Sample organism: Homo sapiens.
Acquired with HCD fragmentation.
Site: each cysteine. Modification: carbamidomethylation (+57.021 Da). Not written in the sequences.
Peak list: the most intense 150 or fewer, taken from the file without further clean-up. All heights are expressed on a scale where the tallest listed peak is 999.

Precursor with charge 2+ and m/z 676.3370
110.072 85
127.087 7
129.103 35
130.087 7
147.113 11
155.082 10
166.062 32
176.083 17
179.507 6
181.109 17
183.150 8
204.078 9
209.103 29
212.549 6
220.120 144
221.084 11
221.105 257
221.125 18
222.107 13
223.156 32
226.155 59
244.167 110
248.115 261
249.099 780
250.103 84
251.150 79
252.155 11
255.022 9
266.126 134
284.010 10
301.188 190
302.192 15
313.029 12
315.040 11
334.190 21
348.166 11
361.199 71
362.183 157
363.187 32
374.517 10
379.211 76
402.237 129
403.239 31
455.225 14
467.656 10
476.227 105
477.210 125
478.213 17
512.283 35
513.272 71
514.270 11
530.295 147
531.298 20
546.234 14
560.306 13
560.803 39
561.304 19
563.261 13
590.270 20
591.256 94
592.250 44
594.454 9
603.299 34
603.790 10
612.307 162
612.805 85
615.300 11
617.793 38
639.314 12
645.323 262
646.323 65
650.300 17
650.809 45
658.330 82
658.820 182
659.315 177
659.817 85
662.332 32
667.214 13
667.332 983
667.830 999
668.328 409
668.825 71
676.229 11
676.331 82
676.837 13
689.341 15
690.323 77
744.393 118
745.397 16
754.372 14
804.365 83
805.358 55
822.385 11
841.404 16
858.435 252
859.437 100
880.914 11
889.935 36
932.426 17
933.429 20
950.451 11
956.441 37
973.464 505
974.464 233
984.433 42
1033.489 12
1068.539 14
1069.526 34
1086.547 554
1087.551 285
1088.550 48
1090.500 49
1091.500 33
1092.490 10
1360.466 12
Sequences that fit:
- QHLDNVDQTGPK: 99%
Modifications: none; Calculated mass: 1350.6528 Da; Error: +4.9 ppm; Species: Homo sapiens
Peak annotations: 110.072 [immonium H]; 127.087 [internal GP-CO]; 129.103 [y1-H2O]; 130.087 [y1-NH3]; 147.113 [y1]; 155.082 [internal GP]; 223.156 [internal HL-CO]; 226.155 [y2-H2O]; 244.167 [y2]; 248.115 [b2-H2O]; 249.099 [b2-NH3]; 250.103 [b2-NH3 M+1]; 251.150 [internal HL]; 252.155 [internal HL M+1]; 266.126 [b2]; 301.188 [y3]; 302.192 [y3 M+1]; 361.199 [b3-H2O]; 362.183 [b3-NH3]; 363.187 [b3-NH3 M+1]; 379.211 [b3]; 402.237 [y4]; 403.239 [y4 M+1]; 476.227 [b4-H2O]; 477.210 [b4-NH3]; 478.213 [b4-NH3 M+1]; 512.283 [y5-H2O]; 513.272 [y5-NH3]; 514.270 [y5-NH3 M+1]; 530.295 [y5]; 531.298 [y5 M+1]; 590.270 [b5-H2O]; 591.256 [b5-NH3]; 603.299 [y11-H2O++]; 603.790 [y11-NH3++]; 612.307 [y11++]; 612.805 [y11++ M+1]; 645.323 [y6]; 646.323 [y6 M+1]; 667.332 [precursor-H2O++]; 667.830 [precursor-NH3++]; 668.328 [precursor-NH3++ M+1]; 668.825 [precursor-NH3++ M+2]; 689.341 [b6-H2O]; 690.323 [b6-NH3]; 744.393 [y7]; 745.397 [y7 M+1]; 804.365 [b7-H2O]; 805.358 [b7-NH3]; 822.385 [b7]; 841.404 [y8-NH3]; 858.435 [y8]; 859.437 [y8 M+1]; 932.426 [b8-H2O]; 956.441 [y9-NH3]; 973.464 [y9]; 974.464 [y9 M+1]; 1068.539 [y10-H2O]; 1069.526 [y10-NH3]; 1086.547 [y10]; 1087.551 [y10 M+1]; 1088.550 [y10 M+2]; 1090.500 [b10-H2O]; 1091.500 [b10-H2O M+1]